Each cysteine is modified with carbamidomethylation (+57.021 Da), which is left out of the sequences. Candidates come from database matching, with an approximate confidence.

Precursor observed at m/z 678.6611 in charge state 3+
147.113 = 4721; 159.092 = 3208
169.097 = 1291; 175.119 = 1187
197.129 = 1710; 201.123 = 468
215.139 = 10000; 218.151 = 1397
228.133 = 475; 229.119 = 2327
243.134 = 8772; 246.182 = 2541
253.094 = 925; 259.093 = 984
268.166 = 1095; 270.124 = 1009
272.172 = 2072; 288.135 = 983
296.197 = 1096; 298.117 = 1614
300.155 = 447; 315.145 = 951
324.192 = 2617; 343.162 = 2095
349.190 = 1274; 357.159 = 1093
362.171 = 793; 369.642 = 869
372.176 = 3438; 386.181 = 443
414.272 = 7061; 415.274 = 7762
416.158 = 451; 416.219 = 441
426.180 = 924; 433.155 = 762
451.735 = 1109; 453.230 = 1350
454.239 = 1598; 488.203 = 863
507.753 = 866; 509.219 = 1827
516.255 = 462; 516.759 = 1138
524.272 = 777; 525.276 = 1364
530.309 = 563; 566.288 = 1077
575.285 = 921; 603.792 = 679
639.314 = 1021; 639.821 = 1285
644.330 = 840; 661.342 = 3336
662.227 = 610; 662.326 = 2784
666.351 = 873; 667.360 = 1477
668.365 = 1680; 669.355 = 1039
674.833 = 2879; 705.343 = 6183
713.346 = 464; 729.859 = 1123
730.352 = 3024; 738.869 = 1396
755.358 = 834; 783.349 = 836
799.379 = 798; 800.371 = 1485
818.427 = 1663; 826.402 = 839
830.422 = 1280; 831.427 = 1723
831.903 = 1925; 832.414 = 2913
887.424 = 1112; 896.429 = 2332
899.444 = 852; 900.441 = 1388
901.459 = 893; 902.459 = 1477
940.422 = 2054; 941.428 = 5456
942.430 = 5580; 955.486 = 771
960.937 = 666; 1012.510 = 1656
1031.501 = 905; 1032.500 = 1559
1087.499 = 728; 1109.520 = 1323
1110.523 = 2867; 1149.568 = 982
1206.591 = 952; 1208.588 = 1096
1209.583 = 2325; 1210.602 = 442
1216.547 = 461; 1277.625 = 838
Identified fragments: 147.113 is y_1, 159.092 is W immonium, 201.123 is y_2-NH3, 215.139 is a_2, 218.151 is y_2, 243.134 is b_2, 349.190 is y_3, 357.159 is int. PVC, 372.176 is b_3, 386.181 is int. WQA, 488.203 is int. PVCM, 509.219 is y_4, 575.285 is y_10++, 603.792 is y_11++, 639.314 is y_12++, 674.833 is y_13++, 705.343 is y_6, 730.352 is y_14-NH3++, 738.869 is y_14++, 818.427 is y_7, 831.903 is y_15++, 887.424 is y_16-H2O++, 896.429 is y_16++, 955.486 is y_8, 960.937 is y_17++, 1012.510 is y_9, 1149.568 is y_10, 1206.591 is y_11, 1216.547 is b_11, 1277.625 is y_12
Top candidate: LEEWQAAGHGHLPVCMAK - firm, 99%
Molecular formula: C89H136N26O25S2; Monoisotopic mass: 2032.9611 Da; Error: +0.2 ppm; Intensity explained: 38%; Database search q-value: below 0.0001; From protein: Formate--tetrahydrofolate ligase (fhs1, A1B1M8); Position in protein: 470-487; Measured neutral mass: 2032.961 Da; Order not fixed by the main ion series: P13-V14

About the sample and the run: Derived from Paracoccus denitrificans PD1222. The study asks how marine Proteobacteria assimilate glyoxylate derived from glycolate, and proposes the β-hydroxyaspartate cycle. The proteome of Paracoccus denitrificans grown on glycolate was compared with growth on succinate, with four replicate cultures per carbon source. Experimental condition: strain: PD1222; material: cells; time: mid-exponential phase; extract: SDS lysate, tryptic peptides (SP3). Proteolytic enzyme: trypsin. MS/MS acquired on Q Exactive.